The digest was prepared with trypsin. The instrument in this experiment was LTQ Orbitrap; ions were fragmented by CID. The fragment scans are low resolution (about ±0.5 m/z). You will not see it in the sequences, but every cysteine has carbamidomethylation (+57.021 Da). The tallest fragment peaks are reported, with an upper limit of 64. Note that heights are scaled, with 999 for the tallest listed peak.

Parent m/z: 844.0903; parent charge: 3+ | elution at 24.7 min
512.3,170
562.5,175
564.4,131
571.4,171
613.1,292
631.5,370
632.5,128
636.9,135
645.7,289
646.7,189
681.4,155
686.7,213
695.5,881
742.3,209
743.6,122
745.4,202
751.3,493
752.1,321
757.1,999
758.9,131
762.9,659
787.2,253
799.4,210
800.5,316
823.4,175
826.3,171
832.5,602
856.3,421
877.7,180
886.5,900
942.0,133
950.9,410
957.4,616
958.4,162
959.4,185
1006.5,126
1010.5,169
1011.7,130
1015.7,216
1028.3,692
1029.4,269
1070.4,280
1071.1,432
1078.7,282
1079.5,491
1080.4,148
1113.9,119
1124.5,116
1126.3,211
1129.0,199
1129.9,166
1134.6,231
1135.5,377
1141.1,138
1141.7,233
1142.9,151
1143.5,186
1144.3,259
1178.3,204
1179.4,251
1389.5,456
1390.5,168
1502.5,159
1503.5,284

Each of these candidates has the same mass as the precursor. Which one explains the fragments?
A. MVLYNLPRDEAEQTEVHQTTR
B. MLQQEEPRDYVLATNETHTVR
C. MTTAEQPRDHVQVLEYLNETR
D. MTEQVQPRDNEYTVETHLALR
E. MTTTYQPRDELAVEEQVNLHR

Choose B, MLQQEEPRDYVLATNETHTVR.

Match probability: 99%
Marked peaks:
- 512.3: y4
- 564.4: b9++
- 571.4: y10++
- 613.1: b5-NH3 or y5
- 636.9: b10-H2O++
- 645.7: b10++
- 695.5: b11++
- 742.3: y6
- 762.9: y19+++
- 787.2: b13++
- 800.5: y20+++
- 856.3: y7 or b7
- 886.5: y15++
- 942.0: y16-H2O++
- 950.9: y16++
- 957.4: y8
- 958.4: y8 isotope
- 959.4: b16++
- 1006.5: y17-H2O++
- 1028.3: y9
- 1029.4: y9 isotope
- 1078.7: b18++
- 1079.5: y18++
- 1124.5: y10-NH3
- 1129.0: b19++
- 1134.6: y19-H2O++
- 1143.5: y19++
- 1178.3: b20++
- 1389.5: b11
- 1390.5: b11 isotope
- 1502.5: b12